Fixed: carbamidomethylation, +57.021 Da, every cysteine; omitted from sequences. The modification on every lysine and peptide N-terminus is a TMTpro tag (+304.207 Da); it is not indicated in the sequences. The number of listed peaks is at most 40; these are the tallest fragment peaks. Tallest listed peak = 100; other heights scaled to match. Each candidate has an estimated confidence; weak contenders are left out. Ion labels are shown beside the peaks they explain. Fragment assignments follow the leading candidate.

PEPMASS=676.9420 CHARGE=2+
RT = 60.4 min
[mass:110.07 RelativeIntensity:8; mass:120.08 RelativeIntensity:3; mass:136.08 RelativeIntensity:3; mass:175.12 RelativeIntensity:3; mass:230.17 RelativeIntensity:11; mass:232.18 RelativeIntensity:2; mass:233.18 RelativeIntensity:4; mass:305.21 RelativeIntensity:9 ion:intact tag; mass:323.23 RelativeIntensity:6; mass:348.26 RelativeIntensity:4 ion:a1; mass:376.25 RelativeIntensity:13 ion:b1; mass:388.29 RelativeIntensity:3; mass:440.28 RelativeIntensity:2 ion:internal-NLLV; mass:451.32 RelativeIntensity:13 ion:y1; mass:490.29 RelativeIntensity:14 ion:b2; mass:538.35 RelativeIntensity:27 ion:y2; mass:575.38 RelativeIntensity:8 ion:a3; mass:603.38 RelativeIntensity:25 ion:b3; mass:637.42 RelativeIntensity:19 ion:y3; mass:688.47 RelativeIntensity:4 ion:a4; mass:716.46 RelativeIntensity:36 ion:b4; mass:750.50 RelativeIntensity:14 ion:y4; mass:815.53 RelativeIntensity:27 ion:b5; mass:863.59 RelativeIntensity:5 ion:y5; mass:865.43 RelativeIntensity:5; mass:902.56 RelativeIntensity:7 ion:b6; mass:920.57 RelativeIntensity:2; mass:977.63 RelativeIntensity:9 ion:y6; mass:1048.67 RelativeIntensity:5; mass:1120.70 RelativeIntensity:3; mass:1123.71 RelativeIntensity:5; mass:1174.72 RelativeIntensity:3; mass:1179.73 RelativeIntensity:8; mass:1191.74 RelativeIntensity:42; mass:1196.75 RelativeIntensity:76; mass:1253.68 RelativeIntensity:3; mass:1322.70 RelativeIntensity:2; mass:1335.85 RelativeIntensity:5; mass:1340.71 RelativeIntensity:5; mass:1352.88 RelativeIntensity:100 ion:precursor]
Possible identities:
1. ANLLVSK (prob. 0.99)
PTMs: only the fixed ones | Error: +0.8 ppm | Explained intensity: 62% | Measured neutral mass: 1351.869 Da

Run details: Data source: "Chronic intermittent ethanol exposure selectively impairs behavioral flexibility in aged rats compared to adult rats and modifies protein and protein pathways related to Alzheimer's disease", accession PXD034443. Sample source (organism): Rattus norvegicus. The digest was prepared with trypsin. The mass spectrometer was Q Exactive HF.